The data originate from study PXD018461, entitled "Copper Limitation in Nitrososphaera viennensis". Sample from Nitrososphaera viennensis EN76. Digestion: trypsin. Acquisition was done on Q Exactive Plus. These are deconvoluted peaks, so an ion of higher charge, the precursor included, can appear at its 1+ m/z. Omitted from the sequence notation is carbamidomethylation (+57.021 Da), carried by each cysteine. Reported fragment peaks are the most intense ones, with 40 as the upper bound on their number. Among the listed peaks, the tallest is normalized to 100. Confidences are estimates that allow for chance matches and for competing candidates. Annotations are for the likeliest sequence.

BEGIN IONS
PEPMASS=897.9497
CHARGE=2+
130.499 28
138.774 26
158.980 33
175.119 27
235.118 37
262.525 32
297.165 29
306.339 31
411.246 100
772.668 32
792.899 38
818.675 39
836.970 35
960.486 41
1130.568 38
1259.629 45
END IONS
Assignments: 175.119 (y1); 411.246 (y3); 960.486 (y8); 1259.629 (y11)
Sequences that fit:
1. MVAPHEAVYTVADHVR - 90%
PTMs: none
Molecular formula: C79H123N23O23S
Monoisotopic mass: 1793.8883 Da
Bond coverage: 4 of 15
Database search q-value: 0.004
From protein: Alanine--tRNA ligase (alaS, A0A060HL87)
Neutral mass: 1793.885 Da